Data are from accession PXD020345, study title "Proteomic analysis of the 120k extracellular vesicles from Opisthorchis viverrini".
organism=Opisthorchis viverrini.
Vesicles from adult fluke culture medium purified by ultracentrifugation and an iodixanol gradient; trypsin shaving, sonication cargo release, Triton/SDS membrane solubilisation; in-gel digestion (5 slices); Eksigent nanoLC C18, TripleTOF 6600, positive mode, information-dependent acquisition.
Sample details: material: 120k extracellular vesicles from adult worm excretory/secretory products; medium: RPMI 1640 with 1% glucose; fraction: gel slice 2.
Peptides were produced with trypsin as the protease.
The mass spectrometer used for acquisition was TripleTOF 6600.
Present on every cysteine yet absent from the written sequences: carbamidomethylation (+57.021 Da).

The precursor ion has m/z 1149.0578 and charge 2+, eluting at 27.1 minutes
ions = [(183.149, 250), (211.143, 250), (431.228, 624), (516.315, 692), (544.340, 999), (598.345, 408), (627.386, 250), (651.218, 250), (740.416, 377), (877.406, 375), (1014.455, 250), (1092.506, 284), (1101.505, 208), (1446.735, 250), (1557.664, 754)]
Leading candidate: LPYGLPVPGQSSSYSTESASGGR (0.90)
PTMs: none; Elemental formula: C99H153N27O36; Precursor mass error: +1.7 ppm; Matched intensity: 49%; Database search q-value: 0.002; Stretches of unproven order: Y3-G4, P6-V7, P8-S13, S15-R23
Matched peaks: [(183.149, "a2"), (211.143, "b2"), (431.228, "b4"), (877.406, "y18++"), (1014.455, "y10"), (1092.506, "y22++"), (1446.735, "b14"), (1557.664, "y16")]